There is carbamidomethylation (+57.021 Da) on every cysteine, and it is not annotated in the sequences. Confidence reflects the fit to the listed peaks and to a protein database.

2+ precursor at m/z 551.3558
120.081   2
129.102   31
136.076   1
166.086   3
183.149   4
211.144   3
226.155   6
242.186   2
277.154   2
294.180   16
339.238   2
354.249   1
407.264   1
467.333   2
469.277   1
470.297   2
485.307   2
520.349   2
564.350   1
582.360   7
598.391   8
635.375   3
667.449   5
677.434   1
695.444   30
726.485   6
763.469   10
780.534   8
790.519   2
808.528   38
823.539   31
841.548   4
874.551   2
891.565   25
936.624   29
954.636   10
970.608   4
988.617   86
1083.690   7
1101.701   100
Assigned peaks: y1 (166.086); y2 (294.180); y3 (407.264); y4 (520.349); y5 (635.375); y6 (763.469); y7 (891.565); y8 (988.617); b2 (211.144); b3 (339.238); b4 (467.333); b5 (582.360); b6 (695.444); b7 (808.528); b8 (936.624); y2-NH3 (277.154); y8-H2O (970.608); b5-H2O (564.350); b6-H2O (677.434); b7-H2O (790.519); a2 (183.149); a6 (667.449); a7 (780.534); precursor (1101.701); internal PK (226.155); internal IK (242.186); internal PKK (354.249); internal PKKD (469.277); internal KDII (470.297); internal KKDI (485.307); immonium F (120.081)
Top candidate: LPKKDIIKF, 0.99
PTMs: none
Chemical formula: C54H92N12O12
Share of listed intensity explained: 80%
Protein match: Peptidyl-prolyl cis-trans isomerase FKBP3 (FKBP3, Q00688)
Observed mass: 1100.697 Da
Residues whose order the peaks leave open: none

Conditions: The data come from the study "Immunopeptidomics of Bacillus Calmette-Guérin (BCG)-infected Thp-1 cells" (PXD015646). Sample conditions: organism: Homo sapiens infected with Mycobacterium bovis BCG; strain: THP-1; material: macrophage-like cells (PMA-differentiated); treatment: infection with BCG-GFP; extract: HLA class I-bound peptides (W6/32 immunoprecipitation); fraction: pooled even HPLC fractions. Enzyme field: none; sample not digested. Which instrument? Orbitrap Fusion Lumos.